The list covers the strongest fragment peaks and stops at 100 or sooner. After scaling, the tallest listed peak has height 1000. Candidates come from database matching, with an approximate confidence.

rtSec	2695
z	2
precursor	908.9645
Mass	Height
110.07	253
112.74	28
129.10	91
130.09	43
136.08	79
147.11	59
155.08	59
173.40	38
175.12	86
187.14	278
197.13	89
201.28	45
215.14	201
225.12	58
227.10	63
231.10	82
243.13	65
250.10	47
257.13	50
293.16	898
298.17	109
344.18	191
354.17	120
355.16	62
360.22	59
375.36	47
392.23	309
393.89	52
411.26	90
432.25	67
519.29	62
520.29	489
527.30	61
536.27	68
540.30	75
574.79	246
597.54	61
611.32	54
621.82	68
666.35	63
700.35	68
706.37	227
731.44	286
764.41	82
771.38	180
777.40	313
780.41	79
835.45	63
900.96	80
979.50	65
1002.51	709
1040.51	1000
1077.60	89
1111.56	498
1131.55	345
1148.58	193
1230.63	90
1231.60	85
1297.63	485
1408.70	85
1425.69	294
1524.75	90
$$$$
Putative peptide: (+42.01)-LHVQWAPTAAGPGGGAER, 90%
Formula: C80H121N25O24
Share of listed intensity explained: 48%
Protein: Peroxisomal leader peptide-processing protease (TYSND1, Q2T9J0)
Residues: 83-100
Fragment annotation: Imm-H at 110.07, int. GP at 155.08, y(1) at 175.12, b(2) at 293.16, b(3) at 392.23, b(4) at 520.29, b(5) at 706.37, b(6) at 777.40, y(12) at 1040.51, y(13) at 1111.56, y(14) at 1297.63, y(15) at 1425.69, y(16) at 1524.75

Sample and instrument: The sample was taken from Homo sapiens. Peptides were produced with trypsin as the protease. Fragmentation | HCD.